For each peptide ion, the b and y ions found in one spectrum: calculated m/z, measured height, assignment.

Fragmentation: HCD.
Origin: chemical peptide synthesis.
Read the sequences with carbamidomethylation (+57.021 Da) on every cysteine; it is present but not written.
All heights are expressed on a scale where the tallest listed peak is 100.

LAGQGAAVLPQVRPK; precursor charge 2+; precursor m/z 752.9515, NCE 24
185.1284 8 b(2)
242.1499 7 b(3)
244.1656 9 y(2)
370.2085 11 b(4)
400.2667 10 y(3)
427.2299 4 b(5)
498.2671 11 b(6)
499.3351 3 y(4)
568.3510 7 y(11)++
569.3042 13 b(7)
632.3802 9 y(12)++
660.8909 39 y(13)++
668.3726 25 b(8)
696.4095 10 y(14)++
724.4464 100 y(6)
781.4567 24 b(9)
837.5305 52 y(7)
936.5989 36 y(8)
1007.6360 29 y(9)
1078.6731 14 y(10)
1105.6365 5 b(12)
1135.6946 23 y(11)
1261.7375 8 b(13)
1263.7532 3 y(12)

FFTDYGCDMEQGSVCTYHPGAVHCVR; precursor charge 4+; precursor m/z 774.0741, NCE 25
295.1441 17 b(2)
486.2239 5 y(12)+++
511.2187 6 b(4)
609.9507 9 y(16)+++
648.8170 6 y(11)++
652.9650 6 y(17)+++
674.2820 7 b(5)
728.8323 47 y(12)++
731.3035 5 b(6)
778.3665 22 y(13)++
821.8825 15 y(14)++
850.3932 100 y(15)++
895.4567 18 y(8)
914.4225 30 y(16)++
978.9438 24 y(17)++
1006.3611 15 b(8)
1032.5156 9 y(9)
1137.4016 7 b(9)

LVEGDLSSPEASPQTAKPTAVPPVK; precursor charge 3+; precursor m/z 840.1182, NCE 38
147.1128 6 y(1)
213.1598 22 b(2)
246.1812 2 y(2)
342.2024 3 b(3)
343.2340 18 y(3)
399.2238 2 b(4)
440.2867 100 y(4)
514.2507 3 b(5)
539.3552 3 y(5)
667.3956 8 y(13)++
710.9116 2 y(14)++
711.4399 1 y(7)
746.4301 1 y(15)++
808.4927 13 y(8)
859.4778 5 y(17)++
936.5877 3 y(9)
946.5098 2 y(19)++
1108.6725 3 y(11)
1333.7838 10 y(13)
1420.8158 3 y(14)

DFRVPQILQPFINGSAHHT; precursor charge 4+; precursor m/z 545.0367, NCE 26
120.0655 5 y(1)
257.1244 3 y(2)
263.1026 1 b(2)
305.1406 1 y(6)++
308.1661 4 b(5)++
360.8456 10 y(10)+++
362.1621 2 y(7)++
372.1954 21 b(6)++
394.1833 2 y(3)
403.5317 1 y(11)+++
418.7041 2 y(8)++
419.2037 3 b(3)
428.7374 22 b(7)++
441.2264 2 y(12)+++
465.2205 2 y(4)
485.2794 21 b(8)++
492.2383 3 y(9)++
518.2722 9 b(4)
540.7647 100 y(10)++
549.3087 11 b(9)++
552.2525 1 y(5)
553.9583 2 y(15)+++
586.9810 1 y(16)+++
597.8351 2 b(10)++
604.7940 15 y(11)++
609.2739 4 y(6)
615.3250 1 b(5)
639.0148 3 y(17)+++
661.3360 12 y(12)++
671.3693 1 b(11)++
717.8781 7 y(13)++
723.3169 9 y(7)
743.3835 29 b(6)
836.4009 5 y(8)
856.4676 26 b(7)
969.5516 6 b(8)
983.4694 1 y(9)
1080.5221 8 y(10)
1097.6102 2 b(9)

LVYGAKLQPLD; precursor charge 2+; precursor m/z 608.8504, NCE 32
134.0448 4 y(1)
213.1598 100 b(2)
247.1288 15 y(2)
344.1816 78 y(3)
376.2231 4 b(3)
433.2445 3 b(4)
437.2633 5 b(8)++
472.2402 10 y(4)
485.7896 3 b(9)++
502.7742 1 y(9)++
504.2816 6 b(5)
585.3243 2 y(5)
632.3766 6 b(6)
713.4192 8 y(6)
745.4607 9 b(7)
784.4564 7 y(7)
841.4778 26 y(8)
873.5193 34 b(8)
970.5720 1 b(9)
1004.5411 59 y(9)
1103.6095 3 y(10)

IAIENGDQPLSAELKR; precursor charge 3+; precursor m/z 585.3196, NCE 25
175.1190 2 y(1)
185.1284 34 b(2)
298.2125 8 b(3)
352.2085 1 y(6)++
416.2980 1 y(3)
427.2551 5 b(4)
457.2769 10 y(8)++
521.3062 4 y(9)++
541.2980 2 b(5)
545.3406 2 y(4)
578.8196 5 y(10)++
607.3304 19 y(11)++
616.3777 4 y(5)
664.3519 61 y(12)++
703.4097 11 y(6)
713.3464 2 b(7)
728.8732 81 y(13)++
785.4152 100 y(14)++
816.4938 1 y(7)
820.9338 50 y(15)++
841.4050 5 b(8)
913.5466 12 y(8)
1041.6051 2 y(9)

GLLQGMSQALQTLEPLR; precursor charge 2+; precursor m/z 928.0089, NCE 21
284.1969 12 b(3)
385.2558 100 y(3)
412.2554 11 b(4)
514.2984 52 y(4)
600.3174 14 b(6)
627.3824 12 y(5)
687.3494 11 b(7)
728.4301 43 y(6)
786.4141 37 y(14)++
815.4080 10 b(8)
842.9562 40 y(15)++
856.4887 34 y(7)
886.4451 16 b(9)
969.5728 26 y(8)
999.5292 18 b(10)
1040.6099 29 y(9)
1127.5878 18 b(11)
1168.6685 16 y(10)
1255.7004 49 y(11)
1341.7195 24 b(13)
1386.7410 10 y(12)
1443.7625 45 y(13)
1470.7621 45 b(14)
1571.8210 12 y(14)
1680.8989 10 b(16)

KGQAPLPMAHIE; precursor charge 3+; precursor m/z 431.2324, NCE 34
148.0604 27 y(1)
186.1237 2 b(2)
193.1133 1 b(4)++
241.6397 3 b(5)++
261.1445 7 y(2)
314.1823 6 b(3)
349.1705 25 y(6)++
385.2194 100 b(4)
398.2034 16 y(3)
469.2405 10 y(4)
482.2722 22 b(5)
516.2764 1 b(10)++
595.3562 14 b(6)
600.2810 9 y(5)
697.3338 26 y(6)

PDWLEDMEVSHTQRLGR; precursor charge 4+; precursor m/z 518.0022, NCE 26
175.1190 7 y(1)
213.0870 23 b(2)
232.1404 1 y(2)
289.8351 2 y(7)+++
318.8458 6 y(8)+++
345.2245 9 y(3)
351.8686 12 y(9)+++
365.7196 7 y(6)++
394.8828 6 y(10)+++
399.1663 18 b(3)
434.2490 19 y(7)++
438.5630 26 y(11)+++
476.9053 12 y(12)+++
477.7650 86 y(8)++
512.2504 18 b(4)
519.9194 10 y(13)+++
527.2993 100 y(9)++
557.6141 15 y(14)+++
591.8206 83 y(10)++
613.2894 5 b(15)+++
619.6406 24 y(15)+++
641.2930 12 b(5)
657.3408 30 y(11)++
657.9829 14 y(16)+++
714.8542 40 y(12)++
756.3199 48 b(6)
779.3755 41 y(13)++
835.9176 27 y(14)++
887.3604 8 b(7)
1016.4030 9 b(8)

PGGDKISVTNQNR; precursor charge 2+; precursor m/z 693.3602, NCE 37
155.0815 7 b(2)
175.1190 7 y(1)
212.1030 10 b(3)
289.1619 1 y(2)
327.1299 39 b(4)
417.2205 3 y(3)
455.2249 23 b(5)
530.2989 4 y(9)++
531.2634 6 y(4)
568.3090 9 b(6)
632.3110 24 y(5)
644.8339 6 y(12)++
655.3409 3 b(7)
731.3795 17 y(6)
754.4094 3 b(8)
818.4115 100 y(7)
931.4955 51 y(8)
1059.5906 14 y(9)
1174.6174 1 y(10)
1211.6014 1 b(12)
1288.6604 7 y(12)

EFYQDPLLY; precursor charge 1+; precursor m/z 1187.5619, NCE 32
182.0812 6 y(1)
277.1183 66 b(2)
295.1652 59 y(2)
408.2493 6 y(3)
440.1816 24 b(3)
505.3021 100 y(4)
568.2402 10 b(4)
620.3290 7 y(5)
683.2672 28 b(5)
780.3199 9 b(6)
893.4039 30 b(7)
1006.4880 19 b(8)

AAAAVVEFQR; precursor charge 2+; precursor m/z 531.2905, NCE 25
143.0815 22 b(2)
175.1190 4 y(1)
214.1186 35 b(3)
285.1557 41 b(4)
303.1775 3 y(2)
339.6821 2 y(5)++
384.2242 25 b(5)
389.2163 6 y(6)++
424.7349 2 y(7)++
450.2459 13 y(3)
460.2534 6 y(8)++
483.2926 6 b(6)
495.7720 1 y(9)++
579.2885 37 y(4)
612.3351 2 b(7)
678.3569 100 y(5)
759.4036 1 b(8)
777.4254 57 y(6)
848.4625 29 y(7)
887.4622 1 b(9)
919.4996 20 y(8)
990.5367 1 y(9)

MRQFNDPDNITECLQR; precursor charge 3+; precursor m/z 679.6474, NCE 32
175.1190 14 y(1)
288.1489 6 b(2)
288.6497 1 y(4)++
303.1775 9 y(2)
339.1630 1 b(5)++
396.6765 4 b(6)++
403.6949 2 y(6)++
416.2075 4 b(3)
416.2616 8 y(3)
502.7164 1 b(8)++
559.7378 5 b(9)++
563.2759 7 b(4)
576.2922 31 y(4)
616.2798 7 b(10)++
623.2982 2 y(10)++
666.8037 1 b(11)++
677.3188 15 b(5)
705.3348 37 y(5)
731.3250 1 b(12)++
792.3458 70 b(6)
806.3825 100 y(6)
811.3674 1 y(13)++
919.4666 10 y(7)
1004.4254 15 b(8)
1033.5095 8 y(8)
1118.4684 24 b(9)
1148.5365 4 y(9)
1231.5525 2 b(10)
1245.5892 2 y(10)